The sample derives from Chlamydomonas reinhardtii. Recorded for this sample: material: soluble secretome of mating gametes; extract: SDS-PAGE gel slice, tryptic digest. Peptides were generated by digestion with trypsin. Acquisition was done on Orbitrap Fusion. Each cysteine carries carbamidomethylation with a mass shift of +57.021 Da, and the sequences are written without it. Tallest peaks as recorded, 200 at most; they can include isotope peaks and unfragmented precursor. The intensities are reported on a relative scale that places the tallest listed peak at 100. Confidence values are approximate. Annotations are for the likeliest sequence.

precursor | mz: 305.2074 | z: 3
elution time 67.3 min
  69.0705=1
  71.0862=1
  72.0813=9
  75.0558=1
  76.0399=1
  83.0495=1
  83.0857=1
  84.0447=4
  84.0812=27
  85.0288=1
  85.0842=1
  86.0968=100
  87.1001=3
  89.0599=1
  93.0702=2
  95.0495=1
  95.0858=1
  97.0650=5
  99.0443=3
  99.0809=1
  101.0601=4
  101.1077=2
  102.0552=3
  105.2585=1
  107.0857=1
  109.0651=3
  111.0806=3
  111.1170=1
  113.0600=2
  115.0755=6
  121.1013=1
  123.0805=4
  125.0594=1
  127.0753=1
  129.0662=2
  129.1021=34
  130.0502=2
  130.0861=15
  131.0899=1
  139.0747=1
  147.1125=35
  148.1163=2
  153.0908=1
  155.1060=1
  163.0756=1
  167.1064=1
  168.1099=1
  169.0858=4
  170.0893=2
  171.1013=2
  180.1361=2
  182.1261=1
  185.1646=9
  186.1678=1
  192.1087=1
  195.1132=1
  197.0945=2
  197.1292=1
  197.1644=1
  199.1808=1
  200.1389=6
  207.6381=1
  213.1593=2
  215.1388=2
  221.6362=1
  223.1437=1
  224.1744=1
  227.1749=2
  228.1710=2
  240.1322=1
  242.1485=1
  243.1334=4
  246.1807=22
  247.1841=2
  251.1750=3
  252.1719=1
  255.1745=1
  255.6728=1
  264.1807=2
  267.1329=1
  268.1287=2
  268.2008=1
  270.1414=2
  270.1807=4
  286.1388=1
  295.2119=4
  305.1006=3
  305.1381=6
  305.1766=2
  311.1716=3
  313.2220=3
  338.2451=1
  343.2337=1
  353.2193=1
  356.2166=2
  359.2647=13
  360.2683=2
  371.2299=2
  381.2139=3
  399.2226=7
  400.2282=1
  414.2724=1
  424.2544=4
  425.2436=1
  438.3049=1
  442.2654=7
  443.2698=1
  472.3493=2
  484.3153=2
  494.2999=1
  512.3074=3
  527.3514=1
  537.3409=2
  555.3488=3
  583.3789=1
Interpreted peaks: imm. V 72.0813, imm. E-18 84.0447, imm. K-17 84.0812, imm. K-17 13C 85.0842, imm. L/I 86.0968, imm. L/I 13C 87.1001, imm. K 101.1077, imm. E 102.0552, y1-18 129.1021, y1-17 130.0861, y1-17 13C 131.0899, y1 147.1125, y1 13C 148.1163, y3^2 180.1361, b2-18 182.1261, int LV-28 185.1646, int LV-28 13C 186.1678, int LL-28 199.1808, b2 200.1389, int LV 213.1593, int LE-28 215.1388, b4^2 221.6362, int LL 227.1749, y2-18 228.1710, int LE 243.1334, y2 246.1807, y2 13C 247.1841, b3-18 295.2119, b3 313.2220, int KLE-18 353.2193, int LEL 356.2166, y3 359.2647, y3 13C 360.2683, int KLE 371.2299, a4 414.2724, b4-18 424.2544, b4 442.2654, b4 13C 443.2698, y4 472.3493, int KLEL 484.3153, a5 527.3514, b5-18 537.3409, b5 555.3488, y5-18 583.3789
Putative peptide: AKLELLVK
How sure: very strong
Modifications: none; Theoretical neutral mass: 912.6008 Da; Mass error: -0.5 ppm; Explained intensity: 75%; Bond coverage: 6 of 7; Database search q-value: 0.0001; Protein match: Uncharacterized protein (CHLRE_09g393200v5, A0A2K3DDD4); Residues: 335-342; Species: Chlamydomonas reinhardtii; Measured neutral mass: 912.600 Da; Order taken from the database: A1-K2